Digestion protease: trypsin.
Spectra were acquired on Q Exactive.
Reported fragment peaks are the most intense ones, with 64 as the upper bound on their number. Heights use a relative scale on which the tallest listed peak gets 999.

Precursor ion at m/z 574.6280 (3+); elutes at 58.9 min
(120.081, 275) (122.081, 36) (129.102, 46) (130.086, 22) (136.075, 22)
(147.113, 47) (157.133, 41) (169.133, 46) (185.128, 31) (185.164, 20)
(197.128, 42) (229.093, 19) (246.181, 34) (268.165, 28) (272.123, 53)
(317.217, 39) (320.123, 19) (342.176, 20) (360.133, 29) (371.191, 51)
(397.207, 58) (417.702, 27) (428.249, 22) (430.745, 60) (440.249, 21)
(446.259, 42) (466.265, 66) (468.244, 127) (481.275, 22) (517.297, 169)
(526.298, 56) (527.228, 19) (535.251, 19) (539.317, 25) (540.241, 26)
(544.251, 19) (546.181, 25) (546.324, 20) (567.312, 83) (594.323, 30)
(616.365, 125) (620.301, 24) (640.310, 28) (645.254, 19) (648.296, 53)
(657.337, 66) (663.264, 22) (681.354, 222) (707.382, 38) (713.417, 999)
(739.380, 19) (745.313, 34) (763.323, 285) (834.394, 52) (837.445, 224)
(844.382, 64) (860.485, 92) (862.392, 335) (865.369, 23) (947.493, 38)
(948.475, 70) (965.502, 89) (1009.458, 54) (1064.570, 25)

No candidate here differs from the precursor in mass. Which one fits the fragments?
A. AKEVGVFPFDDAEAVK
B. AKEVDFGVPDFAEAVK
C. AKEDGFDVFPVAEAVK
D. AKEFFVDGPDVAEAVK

Choice C (AKEDGFDVFPVAEAVK). b and y ions matched in the spectrum: 6 for A, 6 for B, 13 for C and 6 for D.

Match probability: 99%
Peaks accounted for: 147.113 -> y1; 246.181 -> y2; 317.217 -> y3; 446.259 -> y4; 517.297 -> y5; 616.365 -> y6; 713.417 -> y7; 860.485 -> y8; 430.745 -> y8++; 648.296 -> b6; 763.323 -> b7; 862.392 -> b8; 1009.458 -> b9; 129.102 -> y1-H2O; 130.086 -> y1-NH3; 428.249 -> y4-H2O; 745.313 -> b7-H2O; 844.382 -> b8-H2O; 620.301 -> a6; 834.394 -> a8; 169.133 -> internal-PV-CO; 197.128 -> internal-PV; 268.165 -> internal-PVA; 272.123 -> internal-AEA; 320.123 -> internal-DGF; 371.191 -> internal-VAEA; 397.207 -> internal-PVAE; 468.244 -> internal-PVAEA; 567.312 -> internal-PVAEAV; 120.081 -> F immonium
Another precursor seems to contribute: ALLNNMVQGVSQGYVK, charge 3, m/z 574.31; its peaks: 185.128 -> b2; 466.265 -> y4; 526.298 -> b5; 594.323 -> y5; 657.337 -> b6; 681.354 -> y6; 837.445 -> y8; 965.502 -> y9; 1064.570 -> y10